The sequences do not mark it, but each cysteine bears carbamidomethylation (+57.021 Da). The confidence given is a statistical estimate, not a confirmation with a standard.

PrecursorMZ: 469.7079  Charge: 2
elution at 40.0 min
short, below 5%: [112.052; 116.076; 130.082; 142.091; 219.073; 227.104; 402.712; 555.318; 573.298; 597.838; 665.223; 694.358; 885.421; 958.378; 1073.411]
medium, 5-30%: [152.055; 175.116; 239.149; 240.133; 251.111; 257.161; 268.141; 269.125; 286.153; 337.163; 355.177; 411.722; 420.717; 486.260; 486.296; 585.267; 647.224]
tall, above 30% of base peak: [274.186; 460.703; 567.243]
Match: ERS[Phospho]PDVR
How sure: 98%
PTMs: phosphorylation on S3 | Matched intensity: 71% | Backbone bonds with an ion: 4 of 6
Peak labels: 175.116: y1, 257.161: y2-NH3, 268.141: b2-H2O, 269.125: b2-NH3, 274.186: y2, 286.153: b2, 355.177: b3-H3PO4, 420.717: parent-H3PO4++, 460.703: parent-H2O++, 486.260: y4, 567.243: b5-H3PO4, 647.224: b5-H2O, 665.223: b5

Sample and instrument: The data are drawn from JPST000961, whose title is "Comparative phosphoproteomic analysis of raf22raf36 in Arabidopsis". Sample organism: Arabidopsis thaliana. The enzyme used for digestion was trypsin. The instrument used was TripleTOF 5600.